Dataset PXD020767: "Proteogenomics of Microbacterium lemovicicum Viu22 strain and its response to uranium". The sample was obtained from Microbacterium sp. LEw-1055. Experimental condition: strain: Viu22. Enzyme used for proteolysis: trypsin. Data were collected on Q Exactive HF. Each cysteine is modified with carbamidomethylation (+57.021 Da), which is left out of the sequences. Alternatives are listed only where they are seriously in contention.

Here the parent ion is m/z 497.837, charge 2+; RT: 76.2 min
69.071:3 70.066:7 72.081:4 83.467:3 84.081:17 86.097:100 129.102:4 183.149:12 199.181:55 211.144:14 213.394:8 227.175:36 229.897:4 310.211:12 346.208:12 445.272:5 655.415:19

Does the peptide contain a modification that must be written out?
Negative.

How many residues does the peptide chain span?
Number of residues: 9.

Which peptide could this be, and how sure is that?
LLIPLVAQK, 0.99

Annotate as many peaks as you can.
70.066 Imm-P; 72.081 Imm-V; 84.081 Imm-K-NH3; 86.097 Imm-L/I; 129.102 y1-H2O; 183.149 internal IP-CO; 199.181 a2; 211.144 internal IP; 227.175 b2; 310.211 internal PLV; 346.208 y3; 445.272 y4; 655.415 y6

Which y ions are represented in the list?
y3, y4 and y6.

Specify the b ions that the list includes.
b2.

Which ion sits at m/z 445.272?
Ion y4 is the peak at m/z 445.272: the last 4 residues (VAQK), charge 1+.